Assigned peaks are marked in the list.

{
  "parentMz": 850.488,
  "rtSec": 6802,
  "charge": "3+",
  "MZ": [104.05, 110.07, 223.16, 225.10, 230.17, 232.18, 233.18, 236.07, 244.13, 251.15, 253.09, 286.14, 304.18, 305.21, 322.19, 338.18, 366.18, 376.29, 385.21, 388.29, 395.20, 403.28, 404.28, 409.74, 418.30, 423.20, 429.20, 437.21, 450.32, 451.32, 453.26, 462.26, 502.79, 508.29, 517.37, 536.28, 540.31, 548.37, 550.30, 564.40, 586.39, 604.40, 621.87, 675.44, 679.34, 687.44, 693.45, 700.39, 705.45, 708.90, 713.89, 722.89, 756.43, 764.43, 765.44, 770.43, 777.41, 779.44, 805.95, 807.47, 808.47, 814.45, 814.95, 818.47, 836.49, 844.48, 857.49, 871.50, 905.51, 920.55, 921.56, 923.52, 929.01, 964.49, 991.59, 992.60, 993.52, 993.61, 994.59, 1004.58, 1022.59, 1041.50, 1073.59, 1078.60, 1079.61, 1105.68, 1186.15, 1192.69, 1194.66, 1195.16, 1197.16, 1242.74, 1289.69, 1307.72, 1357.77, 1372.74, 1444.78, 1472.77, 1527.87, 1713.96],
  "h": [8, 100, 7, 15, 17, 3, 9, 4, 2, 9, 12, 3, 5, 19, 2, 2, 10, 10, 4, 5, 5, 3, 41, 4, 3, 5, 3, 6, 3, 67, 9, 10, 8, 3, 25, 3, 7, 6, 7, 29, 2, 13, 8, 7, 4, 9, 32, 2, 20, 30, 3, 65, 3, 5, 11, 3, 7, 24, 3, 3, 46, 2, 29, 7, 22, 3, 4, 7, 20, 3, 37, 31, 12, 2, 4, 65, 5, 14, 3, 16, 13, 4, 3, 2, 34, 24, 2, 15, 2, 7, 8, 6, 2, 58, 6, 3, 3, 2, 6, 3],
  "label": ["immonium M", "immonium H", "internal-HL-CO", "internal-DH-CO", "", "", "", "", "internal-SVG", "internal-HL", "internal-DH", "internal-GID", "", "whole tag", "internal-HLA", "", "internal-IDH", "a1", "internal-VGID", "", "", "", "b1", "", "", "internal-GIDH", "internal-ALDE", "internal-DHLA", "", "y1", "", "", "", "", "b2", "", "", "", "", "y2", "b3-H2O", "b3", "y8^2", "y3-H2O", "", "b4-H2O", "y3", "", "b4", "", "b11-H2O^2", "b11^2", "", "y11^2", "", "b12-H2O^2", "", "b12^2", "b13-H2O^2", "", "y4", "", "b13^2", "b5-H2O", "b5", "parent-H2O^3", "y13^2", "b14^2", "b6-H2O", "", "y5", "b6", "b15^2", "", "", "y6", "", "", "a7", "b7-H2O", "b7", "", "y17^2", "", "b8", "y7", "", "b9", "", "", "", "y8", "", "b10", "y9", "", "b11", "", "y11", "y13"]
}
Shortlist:
1. [+304.2071]-VISTMSVGIDHLALDEIK[+304.2071] | confident, 99%
Modifications: a TMTpro tag on the N-terminus and a TMTpro tag on K18; Calculated monoisotopic mass: 2548.4432 Da; Bond coverage: 17 of 17; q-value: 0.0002; Protein: Glyoxylate reductase/hydroxypyruvate reductase (GRHPR, Q9UBQ7); Location: 77-94; Precursor neutral mass: 2548.442 Da; Residues whose order the peaks leave open: none

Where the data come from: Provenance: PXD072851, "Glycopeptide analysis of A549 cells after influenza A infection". The peptides result from digestion with trypsin. The data were collected using HCD fragmentation.